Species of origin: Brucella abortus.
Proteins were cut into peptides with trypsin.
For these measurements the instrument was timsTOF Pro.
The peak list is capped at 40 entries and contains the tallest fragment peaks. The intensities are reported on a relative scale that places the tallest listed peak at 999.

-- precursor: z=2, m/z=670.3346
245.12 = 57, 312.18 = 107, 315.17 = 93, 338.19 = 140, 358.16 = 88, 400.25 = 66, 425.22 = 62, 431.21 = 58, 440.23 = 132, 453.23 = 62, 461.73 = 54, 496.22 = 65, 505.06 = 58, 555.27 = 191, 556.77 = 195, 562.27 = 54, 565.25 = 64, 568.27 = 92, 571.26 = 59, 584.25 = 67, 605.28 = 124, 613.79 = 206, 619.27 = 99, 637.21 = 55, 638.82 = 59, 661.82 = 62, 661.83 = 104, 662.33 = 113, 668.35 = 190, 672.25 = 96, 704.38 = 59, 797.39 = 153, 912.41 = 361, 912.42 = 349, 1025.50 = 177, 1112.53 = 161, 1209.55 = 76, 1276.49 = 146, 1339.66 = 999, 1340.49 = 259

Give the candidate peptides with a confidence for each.
- LNSIDEIDQHR	0.99

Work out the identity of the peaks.
312.18: y(2), 315.17: b(3), 358.16: internal IDE, 440.23: y(3), 555.27: y(4), 556.77: y(9) 2+, 605.28: y(10)-NH3 2+, 613.79: y(10) 2+, 661.82: p-NH3 2+, 668.35: y(5), 797.39: y(6), 912.42: y(7), 1025.50: y(8), 1112.53: y(9), 1209.55: y(10)-NH3, 1339.66: p

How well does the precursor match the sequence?
With a calculated m/z of 670.3337, the error comes to +1.4 ppm.

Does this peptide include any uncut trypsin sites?
There are none.

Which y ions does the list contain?
y2, y3, y4, y5, y6, y7, y8, y9 and y10.